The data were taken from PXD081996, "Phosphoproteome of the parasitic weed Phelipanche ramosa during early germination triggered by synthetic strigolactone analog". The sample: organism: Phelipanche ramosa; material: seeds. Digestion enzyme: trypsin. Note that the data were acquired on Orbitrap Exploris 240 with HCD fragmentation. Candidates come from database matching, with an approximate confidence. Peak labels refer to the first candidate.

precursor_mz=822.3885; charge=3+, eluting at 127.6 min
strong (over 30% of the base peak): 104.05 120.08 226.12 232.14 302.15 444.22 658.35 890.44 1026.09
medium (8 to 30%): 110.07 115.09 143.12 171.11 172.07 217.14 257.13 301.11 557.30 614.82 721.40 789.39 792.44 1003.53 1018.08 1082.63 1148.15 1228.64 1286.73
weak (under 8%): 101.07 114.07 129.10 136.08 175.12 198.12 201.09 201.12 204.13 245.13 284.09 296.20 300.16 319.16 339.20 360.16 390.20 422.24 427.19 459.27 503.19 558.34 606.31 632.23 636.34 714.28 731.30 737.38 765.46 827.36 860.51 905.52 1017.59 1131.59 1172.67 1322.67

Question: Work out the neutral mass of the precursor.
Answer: The calculation (m/z − 1.00728) × 3 returns 2464.144 Da.

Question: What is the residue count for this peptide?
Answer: 22 amino acid residues.

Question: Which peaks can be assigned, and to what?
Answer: y1 = 175.12, y2 = 232.14, y4 = 444.22, y5 = 557.30, y6 = 658.35, y7 = 789.39, y8 = 890.44, y9 = 1003.53, y10 = 1131.59, y11 = 1228.64, y11(2+) = 614.82, b2 = 172.07, b3 = 301.11, b5 = 503.19, b6 = 632.23, b7 = 731.30, y4-17 = 427.19, y11-17(2+) = 606.31, b3-17 = 284.09, b7-17 = 714.28, b8-17 = 827.36, int. PQ-28 = 198.12, int. AE = 201.09, int. LM-28 = 217.14, int. PQ = 226.12, int. LM = 245.13, int. AEV = 300.16, int. PQL = 339.20, int. LMD = 360.16, imm Q = 101.07, imm M = 104.05, imm F = 120.08

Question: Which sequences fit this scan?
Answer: GNEMAEVLMDFPQLTMTLPDGR
Estimated confidence: 99%

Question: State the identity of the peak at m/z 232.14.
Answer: Identity of m/z 232.14: y2 - the last 2 residues (GR), charge 1+.

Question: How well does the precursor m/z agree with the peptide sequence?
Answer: The calculated m/z comes out at 822.3885, for an error of 0.0 ppm.